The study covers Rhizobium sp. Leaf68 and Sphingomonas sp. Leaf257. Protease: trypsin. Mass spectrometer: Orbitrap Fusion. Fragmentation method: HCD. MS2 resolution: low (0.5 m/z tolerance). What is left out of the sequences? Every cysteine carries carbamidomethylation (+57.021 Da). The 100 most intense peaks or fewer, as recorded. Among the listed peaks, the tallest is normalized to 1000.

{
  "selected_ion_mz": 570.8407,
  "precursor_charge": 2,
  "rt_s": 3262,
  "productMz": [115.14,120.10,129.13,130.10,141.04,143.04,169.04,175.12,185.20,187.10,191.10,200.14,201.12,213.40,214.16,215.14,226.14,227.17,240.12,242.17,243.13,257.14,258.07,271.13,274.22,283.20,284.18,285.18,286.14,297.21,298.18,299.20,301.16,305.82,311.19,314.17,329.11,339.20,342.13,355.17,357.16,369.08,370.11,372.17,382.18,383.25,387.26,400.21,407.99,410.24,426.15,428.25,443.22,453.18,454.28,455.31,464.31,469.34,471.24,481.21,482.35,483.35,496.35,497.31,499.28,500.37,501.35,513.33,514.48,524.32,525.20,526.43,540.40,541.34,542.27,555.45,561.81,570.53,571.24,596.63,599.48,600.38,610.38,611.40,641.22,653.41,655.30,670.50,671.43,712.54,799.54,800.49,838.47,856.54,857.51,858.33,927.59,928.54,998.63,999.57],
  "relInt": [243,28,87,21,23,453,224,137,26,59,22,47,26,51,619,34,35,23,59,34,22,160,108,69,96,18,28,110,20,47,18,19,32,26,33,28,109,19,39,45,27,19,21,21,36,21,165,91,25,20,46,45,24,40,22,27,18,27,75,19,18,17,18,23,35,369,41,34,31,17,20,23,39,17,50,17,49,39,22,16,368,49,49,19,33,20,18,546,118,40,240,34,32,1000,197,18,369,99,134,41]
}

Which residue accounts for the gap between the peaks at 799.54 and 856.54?
A gap of 57.00 fits glycine (G), residue mass 57.02.

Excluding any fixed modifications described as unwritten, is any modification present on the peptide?
None.

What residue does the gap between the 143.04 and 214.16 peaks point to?
Here the gap is 71.12, a match for alanine (A) with its residue mass of 71.04.

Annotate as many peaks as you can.
y1 +R 175.12 | y2 +V 274.22 | y3 +L 387.26 | y4 +I 500.37 | y5 +V 599.48 | y6 +A 670.50 | y7 +E 799.54 | y7++ 400.21 | y8 +G 856.54 | y9 +A 927.59 | y10 +A 998.63 | b2 +AA 143.04 | b3 +A 214.16 | b4 +A 285.18 | b5 +G 342.13 | b6 +E 471.24 | b7 +A 542.27 | y8-H2O 838.47 | b6-H2O 453.18 | b7-H2O 524.32 | a2 115.14 | a5 314.17 | a6 443.22 | a4 or y2-NH3 257.14 | y4 isotope 501.35 | y5 isotope 600.38 | y6 isotope 671.43 | y7 isotope 800.49 | y8 isotope 857.51 | y9 isotope 928.54 | y10 isotope 999.57

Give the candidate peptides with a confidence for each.
AAAAGEAVILVR
Certainty: 99%

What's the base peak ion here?
m/z 856.54 is y8: the last 8 residues (GEAVILVR), charge 1+.

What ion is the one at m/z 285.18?
Ion b4 is the peak at m/z 285.18: the first 4 residues (AAAA), charge 1+.

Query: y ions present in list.
y1, y2, y3, y4, y5, y6, y7, y8, y9 and y10.

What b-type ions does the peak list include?
b2, b3, b4, b5, b6 and b7.